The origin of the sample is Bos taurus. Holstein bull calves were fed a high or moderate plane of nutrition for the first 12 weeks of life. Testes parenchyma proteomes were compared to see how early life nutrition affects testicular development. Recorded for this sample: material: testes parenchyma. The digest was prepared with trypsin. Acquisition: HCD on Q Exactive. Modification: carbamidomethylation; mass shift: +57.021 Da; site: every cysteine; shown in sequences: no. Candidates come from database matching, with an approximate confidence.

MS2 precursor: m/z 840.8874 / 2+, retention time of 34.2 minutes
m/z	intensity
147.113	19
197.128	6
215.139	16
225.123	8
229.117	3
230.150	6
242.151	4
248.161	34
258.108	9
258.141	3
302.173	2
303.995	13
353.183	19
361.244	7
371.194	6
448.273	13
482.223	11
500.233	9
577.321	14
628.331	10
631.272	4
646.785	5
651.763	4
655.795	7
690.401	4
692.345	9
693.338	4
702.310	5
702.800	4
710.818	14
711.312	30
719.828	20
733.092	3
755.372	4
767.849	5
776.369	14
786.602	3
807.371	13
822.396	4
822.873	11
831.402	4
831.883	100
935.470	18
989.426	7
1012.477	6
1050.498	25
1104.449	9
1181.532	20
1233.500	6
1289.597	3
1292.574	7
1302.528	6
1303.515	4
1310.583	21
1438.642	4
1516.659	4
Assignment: ELQEMDKDDESLTK
Probability: 0.99
Mods: none | Elemental formula: C68H113N17O30S | Mass error: +2.5 ppm | Bonds covered: 13 of 13 | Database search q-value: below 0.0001 | Measured neutral mass: 1679.760 Da | Order not fixed by the main ion series: none
Peak assignments:
147.113	19	y1
197.128	6	unknown
215.139	16	a2
225.123	8	b2-H2O
229.117	3	unknown
230.150	6	y2-H2O
242.151	4	internal-LQ
248.161	34	y2
258.108	9	internal-QE
258.141	3	unknown
302.173	2	internal-SLT
303.995	13	unknown
353.183	19	b3-H2O
361.244	7	y3
371.194	6	b3
448.273	13	y4
482.223	11	b4-H2O
500.233	9	b4
577.321	14	y5
628.331	10	unknown
631.272	4	b5
646.785	5	y11-H2O²⁺
651.763	4	b11-H2O²⁺
655.795	7	y11²⁺
690.401	4	unknown
692.345	9	y6
693.338	4	unknown
702.310	5	unknown
702.800	4	unknown
710.818	14	y12-H2O²⁺
711.312	30	y12-NH3²⁺
719.828	20	y12²⁺
733.092	3	unknown
755.372	4	unknown
767.849	5	y13-NH3²⁺
776.369	14	y13²⁺
786.602	3	unknown
807.371	13	y7
822.396	4	unknown
822.873	11	unknown
831.402	4	unknown
831.883	100	prec-H2O²⁺
935.470	18	y8
989.426	7	b8
1012.477	6	unknown
1050.498	25	y9
1104.449	9	b9
1181.532	20	y10
1233.500	6	b10
1289.597	3	unknown
1292.574	7	y11-H2O
1302.528	6	b11-H2O
1303.515	4	b11-NH3
1310.583	21	y11
1438.642	4	y12
1516.659	4	b13-H2O